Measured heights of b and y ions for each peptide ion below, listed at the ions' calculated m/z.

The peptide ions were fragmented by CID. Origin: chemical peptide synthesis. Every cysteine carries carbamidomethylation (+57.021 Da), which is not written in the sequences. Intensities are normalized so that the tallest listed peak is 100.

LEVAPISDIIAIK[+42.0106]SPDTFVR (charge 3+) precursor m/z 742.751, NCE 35
243.1339	13	b2+
274.1874	2	y2+
342.2024	8	b3+
367.6952	6	y6++
411.2112	8	y7++
413.2395	12	b4+
421.2558	4	y3+
496.2640	12	y8++
510.2922	1	b5+
522.3035	6	y4+
552.8060	19	y9++
588.3246	13	y10++
623.3763	6	b6+
637.3304	5	y5+
644.8666	6	y11++
701.4086	4	y12++
703.4187	74	b13++
710.4083	7	b7+
734.3832	86	y6+
758.9221	2	y13++
795.4611	3	b15++
802.4381	4	y14++
821.4152	100	y7+
825.4352	5	b8+
852.9745	2	b16++
903.4984	4	b17++
907.5065	25	y16++
938.5193	9	b9+
943.0251	8	y17++
977.0326	3	b18++
991.5208	32	y8+
992.5593	38	y18++
1026.5668	16	b19++
1051.6034	18	b10+
1057.0806	2	y19++
1104.6047	7	y9+
1122.6405	19	b11+
1175.6418	4	y10+
1235.7246	25	b12+
1405.8301	4	b13+
1492.8622	1	b14+

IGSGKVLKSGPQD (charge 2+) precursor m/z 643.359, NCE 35
258.1448	2	b3+
262.1034	2	y2+
315.1663	7	b4+
359.1561	24	y3+
372.6980	3	y7++
416.1776	12	y4+
435.7740	1	b9++
443.2613	27	b5+
486.2797	10	y9++
503.2096	32	y5+
512.8111	3	b11++
514.7904	9	y10++
542.3297	47	b6+
558.3064	43	y11++
576.8404	25	b12++
586.8171	64	y12++
631.3046	49	y6+
655.4138	48	b7+
744.3887	92	y7+
783.5087	26	b8+
843.4570	100	y8+
870.5407	8	b9+
927.5622	14	b10+
971.5520	9	y9+
1024.6150	4	b11+
1028.5735	6	y10+
1115.6055	3	y11+
1172.6270	1	y12+

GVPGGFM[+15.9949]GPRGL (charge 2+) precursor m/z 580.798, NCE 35
502.7527	100	y10++
515.2612	1	b6+
552.2869	1	y11++
1004.4982	2	y10+

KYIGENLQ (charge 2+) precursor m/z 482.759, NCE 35
147.0764	25	y1+
260.1605	15	y2+
292.1656	18	b2+
353.1819	2	b6++
374.2034	31	y3+
405.2496	64	b3+
409.7240	8	b7++
462.2711	9	b4+
503.2460	3	y4+
560.2675	48	y5+
591.3137	53	b5+
673.3515	25	y6+
705.3566	20	b6+
818.4407	100	b7+
836.4149	2	y7+